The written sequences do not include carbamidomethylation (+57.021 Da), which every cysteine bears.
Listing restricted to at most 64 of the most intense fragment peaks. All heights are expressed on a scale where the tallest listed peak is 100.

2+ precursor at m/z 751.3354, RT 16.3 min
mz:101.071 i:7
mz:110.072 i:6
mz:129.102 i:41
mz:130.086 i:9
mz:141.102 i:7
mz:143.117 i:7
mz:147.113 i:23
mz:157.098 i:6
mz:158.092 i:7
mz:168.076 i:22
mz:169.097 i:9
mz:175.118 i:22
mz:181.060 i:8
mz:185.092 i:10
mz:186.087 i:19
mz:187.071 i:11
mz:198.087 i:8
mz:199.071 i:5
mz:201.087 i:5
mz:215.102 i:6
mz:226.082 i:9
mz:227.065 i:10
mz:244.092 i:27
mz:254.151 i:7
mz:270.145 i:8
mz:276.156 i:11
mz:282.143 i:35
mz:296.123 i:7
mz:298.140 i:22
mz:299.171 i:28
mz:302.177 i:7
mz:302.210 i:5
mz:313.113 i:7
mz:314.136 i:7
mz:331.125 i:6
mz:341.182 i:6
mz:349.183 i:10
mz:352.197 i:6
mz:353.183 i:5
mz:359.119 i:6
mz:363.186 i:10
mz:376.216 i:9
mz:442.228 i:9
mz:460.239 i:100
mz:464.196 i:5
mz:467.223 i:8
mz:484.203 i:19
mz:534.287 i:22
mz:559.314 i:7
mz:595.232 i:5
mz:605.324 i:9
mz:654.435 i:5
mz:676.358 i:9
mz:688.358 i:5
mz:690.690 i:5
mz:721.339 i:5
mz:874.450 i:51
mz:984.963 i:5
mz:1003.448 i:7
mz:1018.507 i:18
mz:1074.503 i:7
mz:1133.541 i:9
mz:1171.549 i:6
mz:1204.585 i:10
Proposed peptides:
* QDSPAEADEVPSEK | 0.99
Calculated mass: 1500.6580 Da
Precursor mass error: -1.2 ppm
Matched intensity: 44%
Cleavages seen: 10 of 13
Assignments: a1 at 101.071; y1-H2O at 129.102; y1-NH3 at 130.086; y1 at 147.113; b2-H2O at 226.082; b2-NH3 at 227.065; b2 at 244.092; y2 at 276.156; int(PSE-H2O) at 296.123; int(PAE) at 298.140; b3-H2O at 313.113; int(PSE) at 314.136; b3 at 331.125; y3 at 363.186; y4-H2O at 442.228; y4 at 460.239; int(PAEAD) at 484.203; y5 at 559.314; y6 at 688.358; y9 at 1003.448; y10 at 1074.503; y11 at 1171.549

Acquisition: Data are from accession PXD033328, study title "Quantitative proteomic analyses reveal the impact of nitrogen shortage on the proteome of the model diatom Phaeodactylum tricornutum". Organism(s): Phaeodactylum tricornutum. Experimental condition: strain: Pt1 CCMP2561; material: cells; time: 7 days. The digest was prepared with trypsin. Fragmentation: HCD; instrument: Q Exactive HF.